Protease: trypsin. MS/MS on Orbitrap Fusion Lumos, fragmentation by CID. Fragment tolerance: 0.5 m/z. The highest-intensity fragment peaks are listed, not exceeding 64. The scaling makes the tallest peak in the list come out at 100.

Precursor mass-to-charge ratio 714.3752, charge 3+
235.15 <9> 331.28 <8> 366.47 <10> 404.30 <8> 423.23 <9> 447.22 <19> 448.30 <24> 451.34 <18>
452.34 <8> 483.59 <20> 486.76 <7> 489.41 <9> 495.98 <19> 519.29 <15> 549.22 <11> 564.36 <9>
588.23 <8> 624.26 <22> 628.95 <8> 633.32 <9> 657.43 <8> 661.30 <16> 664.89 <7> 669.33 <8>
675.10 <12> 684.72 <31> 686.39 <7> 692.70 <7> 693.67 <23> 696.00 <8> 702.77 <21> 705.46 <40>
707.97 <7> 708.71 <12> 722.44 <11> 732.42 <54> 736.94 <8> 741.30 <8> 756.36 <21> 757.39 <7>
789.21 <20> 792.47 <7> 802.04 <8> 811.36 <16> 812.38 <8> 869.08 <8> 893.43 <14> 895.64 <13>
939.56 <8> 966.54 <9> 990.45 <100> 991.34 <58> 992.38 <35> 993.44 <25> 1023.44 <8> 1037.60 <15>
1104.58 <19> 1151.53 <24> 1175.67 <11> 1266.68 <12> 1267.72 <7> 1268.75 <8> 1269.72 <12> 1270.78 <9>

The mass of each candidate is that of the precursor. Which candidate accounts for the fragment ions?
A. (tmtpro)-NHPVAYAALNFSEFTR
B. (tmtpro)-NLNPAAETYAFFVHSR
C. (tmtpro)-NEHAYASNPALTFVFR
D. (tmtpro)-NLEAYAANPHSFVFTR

D fits best.

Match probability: 99%
Interpreted peaks: 423.23 (y3), 447.22 (y7++), 486.76 (y8-H2O++), 495.98 (y8++), 519.29 (b7++), 588.23 (y10++), 624.26 (y11++), 633.32 (a3), 661.30 (b3), 669.33 (y5), 684.72 (b10-H2O++ or b10-NH3++), 693.67 (b10++), 705.46 (y12++), 708.71 (p-H2O+++), 732.42 (b4), 736.94 (b11++), 741.30 (y13++), 756.36 (y6), 757.39 (y6 M+1), 893.43 (y7), 966.54 (b6), 990.45 (y8), 991.34 (y8 M+1), 1037.60 (b7), 1104.58 (y9), 1151.53 (b8), 1175.67 (y10)